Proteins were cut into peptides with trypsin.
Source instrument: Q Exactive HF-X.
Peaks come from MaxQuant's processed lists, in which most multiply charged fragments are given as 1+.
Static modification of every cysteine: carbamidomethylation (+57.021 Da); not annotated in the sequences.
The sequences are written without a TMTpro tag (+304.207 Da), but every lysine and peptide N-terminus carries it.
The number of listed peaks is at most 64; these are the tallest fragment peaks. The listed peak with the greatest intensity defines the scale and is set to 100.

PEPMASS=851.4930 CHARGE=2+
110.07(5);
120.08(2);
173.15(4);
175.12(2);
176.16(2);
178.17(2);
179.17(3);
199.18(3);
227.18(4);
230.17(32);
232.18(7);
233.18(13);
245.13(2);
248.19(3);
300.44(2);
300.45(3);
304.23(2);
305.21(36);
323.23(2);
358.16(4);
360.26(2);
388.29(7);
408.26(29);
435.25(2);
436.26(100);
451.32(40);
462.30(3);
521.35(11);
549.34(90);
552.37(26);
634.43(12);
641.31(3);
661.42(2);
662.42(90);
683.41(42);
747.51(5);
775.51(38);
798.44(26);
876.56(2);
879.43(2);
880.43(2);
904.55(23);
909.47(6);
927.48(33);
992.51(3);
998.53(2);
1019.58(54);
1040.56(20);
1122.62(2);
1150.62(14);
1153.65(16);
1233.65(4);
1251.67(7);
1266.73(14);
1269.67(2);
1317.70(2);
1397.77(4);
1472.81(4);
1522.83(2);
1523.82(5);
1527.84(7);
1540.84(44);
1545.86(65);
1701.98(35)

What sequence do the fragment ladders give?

The precursor at m/z 851.4930, charge 2+, has a neutral mass of 1700.971 Da.

In the y series, reading runs from the C-terminus and begins at water plus a proton (19.018):
y1 451.32: +432.30 = K(+304.21)
y2 552.37: +101.05 = T
y3 683.41: +131.04 = M
y4 798.44: +115.03 = D
y5 927.48: +129.04 = E
y6 1040.56: +113.08 = L/I
y7 1153.65: +113.09 = L/I
y8 1266.73: +113.08 = L/I
The whole peptide (MH+) lies 435.25 above the last y ion, matching M with the terminal +304.21

b series from the N-terminal end, starting value H+ (1.007):
b1 436.26: +435.25 = M with the terminal +304.21
b2 549.34: +113.08 = L/I
b3 662.42: +113.08 = L/I
b4 775.51: +113.09 = L/I
b5 904.55: +129.04 = E
b6 1019.58: +115.03 = D
b7 1150.62: +131.04 = M
b8 1251.67: +101.05 = T
From the last b ion to the whole peptide (MH+, less water): 432.30 = K(+304.21)

Matched peptide: MLLIEDMTK. Calculated mass: 1700.970 Da. The ladders do not distinguish L from I.

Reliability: 99%
Ions assigned: 451.32 y1, 552.37 y2, 683.41 y3, 798.44 y4, 927.48 y5, 1040.56 y6, 1153.65 y7, 1266.73 y8, 436.26 b1, 549.34 b2, 662.42 b3, 775.51 b4, 904.55 b5, 1019.58 b6, 1150.62 b7, 1251.67 b8, 909.47 y5-H2O, 1233.65 b8-H2O, 408.26 a1, 521.35 a2, 634.43 a3, 747.51 a4, 876.56 a5, 1122.62 a7, 1701.98 precursor, 199.18 int LL-CO, 227.18 int LL, 358.16 int IED, 305.21 tag ion